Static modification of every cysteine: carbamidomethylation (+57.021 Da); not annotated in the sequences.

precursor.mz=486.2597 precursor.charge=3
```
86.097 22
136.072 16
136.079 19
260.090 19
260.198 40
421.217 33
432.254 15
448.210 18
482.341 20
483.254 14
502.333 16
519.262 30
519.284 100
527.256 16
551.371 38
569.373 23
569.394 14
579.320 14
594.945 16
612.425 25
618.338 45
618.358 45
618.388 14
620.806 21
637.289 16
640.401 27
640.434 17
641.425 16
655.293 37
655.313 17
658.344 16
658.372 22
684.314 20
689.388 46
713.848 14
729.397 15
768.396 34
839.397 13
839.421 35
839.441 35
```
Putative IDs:
#1 GPSLQGDLAVSGDIK 0.99
PTMs: none; Backbone bonds with an ion: 7 of 14; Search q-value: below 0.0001; Protein: Neuroblast differentiation-associated protein AHNAK (AHNAK, Q09666); Residues: 5367-5381; Protein's organism: Homo sapiens; Order taken from the database: G1-Q5, G6-D7, G12-D13, I14-K15
Assignments: 519.284 [y5], 689.388 [y7], 618.338 [y6], 260.198 [y2], 839.421 [b9], 768.396 [b8], 86.097 [L/I immonium], 260.090 [int. SGD], 655.313 [b7], 637.289 [b7-H2O], 432.254 [y4], 483.254 [b5]

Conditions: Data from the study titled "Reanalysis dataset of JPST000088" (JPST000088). The specimen is from Homo sapiens. Protein digestion was performed with trypsin. Mass spectrometer: TripleTOF 5600.